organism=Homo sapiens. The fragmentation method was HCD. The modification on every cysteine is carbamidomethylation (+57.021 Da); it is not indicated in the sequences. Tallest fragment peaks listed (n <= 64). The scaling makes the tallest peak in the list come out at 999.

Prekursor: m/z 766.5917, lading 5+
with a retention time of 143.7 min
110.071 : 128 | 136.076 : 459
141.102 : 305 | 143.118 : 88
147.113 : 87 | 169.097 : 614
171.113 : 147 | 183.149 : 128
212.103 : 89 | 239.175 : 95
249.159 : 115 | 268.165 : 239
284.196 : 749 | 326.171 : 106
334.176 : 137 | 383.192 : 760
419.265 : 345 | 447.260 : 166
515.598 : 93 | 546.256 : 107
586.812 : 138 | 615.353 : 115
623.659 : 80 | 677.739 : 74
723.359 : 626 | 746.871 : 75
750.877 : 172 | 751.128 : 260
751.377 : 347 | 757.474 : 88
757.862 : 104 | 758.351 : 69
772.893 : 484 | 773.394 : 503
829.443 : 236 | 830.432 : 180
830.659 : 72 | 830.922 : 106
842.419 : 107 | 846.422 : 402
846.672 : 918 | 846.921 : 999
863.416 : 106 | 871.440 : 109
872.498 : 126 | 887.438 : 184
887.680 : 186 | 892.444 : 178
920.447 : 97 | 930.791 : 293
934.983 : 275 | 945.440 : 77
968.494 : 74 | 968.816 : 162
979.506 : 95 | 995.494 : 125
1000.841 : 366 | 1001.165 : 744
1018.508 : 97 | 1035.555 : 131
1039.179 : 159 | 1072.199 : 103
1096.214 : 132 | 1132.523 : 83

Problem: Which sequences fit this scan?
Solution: LGIYPAVDPLDSTSRIM[+15.9949]DPNIVGSEHYDVARGVQK (secure, 99%)

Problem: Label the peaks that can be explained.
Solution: 110.07 immonium H, 136.08 immonium Y, 143.12 a2, 147.11 y1, 171.11 b2, 268.17 internal-PAV, 284.20 b3, 326.17 internal-DPL, 334.18 internal-GIY, 383.19 internal-PAVD, 419.27 a4, 447.26 b4, 515.60 y14+++, 586.81 y10++, 615.35 b6, 623.66 y17+++, 723.36 y13++, 757.47 y7, 772.89 y14++, 773.39 y14++ M+1, 829.44 b8, 872.50 y8, 892.44 y24+++, 930.79 y25+++, 934.98 y17++, 1000.84 y27+++, 1035.56 y9, 1039.18 y28+++, 1072.20 y29+++

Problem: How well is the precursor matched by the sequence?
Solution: With a calculated m/z of 766.5903, the error comes to +1.8 ppm.

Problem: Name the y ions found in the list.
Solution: y1, y7, y8, y9, y10, y13, y14, y17, y24, y25, y27, y28 and y29.